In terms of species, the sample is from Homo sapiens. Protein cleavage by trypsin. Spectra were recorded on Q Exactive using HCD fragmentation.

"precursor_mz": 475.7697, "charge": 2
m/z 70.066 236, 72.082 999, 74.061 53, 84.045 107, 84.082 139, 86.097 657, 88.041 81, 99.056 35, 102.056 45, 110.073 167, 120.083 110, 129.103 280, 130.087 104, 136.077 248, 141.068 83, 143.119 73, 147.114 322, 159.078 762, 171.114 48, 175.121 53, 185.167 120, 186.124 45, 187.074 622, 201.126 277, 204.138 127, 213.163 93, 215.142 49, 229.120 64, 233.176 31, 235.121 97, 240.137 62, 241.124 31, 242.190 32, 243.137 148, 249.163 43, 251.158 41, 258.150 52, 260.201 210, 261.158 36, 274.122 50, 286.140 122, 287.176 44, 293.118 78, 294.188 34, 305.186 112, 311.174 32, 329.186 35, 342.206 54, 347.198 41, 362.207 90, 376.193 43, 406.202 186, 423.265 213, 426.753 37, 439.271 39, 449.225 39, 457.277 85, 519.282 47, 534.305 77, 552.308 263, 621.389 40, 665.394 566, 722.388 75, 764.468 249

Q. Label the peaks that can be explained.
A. y(1)+ +K = 147.114; y(2)+ +L = 260.201; y(3)+ +Y = 423.265; y(4)+ +E = 552.308; y(5)+ +L = 665.394; y(6)+ +V = 764.468; b(2)+ +DA = 187.074; b(3)+ +V = 286.140; y(1)-H2O+ = 129.103; y(1)-NH3+ = 130.087; y(2)-H2O+ = 242.190; y(4)-H2O+ = 534.305; a(1)+ = 88.041; a(2)+ = 159.078; a(3)+ = 258.150; int. AV-CO = 143.119; int. AV = 171.114; int. VL-CO = 185.167; int. VL = 213.163; int. LE-CO = 215.142; int. LE = 243.137; int. EY = 293.118; int. VLE = 342.206; int. LEY = 406.202; imm. V = 72.082; imm. E-H2O = 84.045; imm. K-NH3 = 84.082; imm. L/I = 86.097; imm. E = 102.056; imm. Y = 136.077

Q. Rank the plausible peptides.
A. DAVLEYLK
Confidence: 99%

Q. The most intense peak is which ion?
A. m/z 72.082, ion imm. V, the immonium ion of valine.

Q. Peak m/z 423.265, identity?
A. m/z 423.265 = y(3)+; the last 3 residues (YLK), charge 1+.

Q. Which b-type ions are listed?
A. b2 and b3.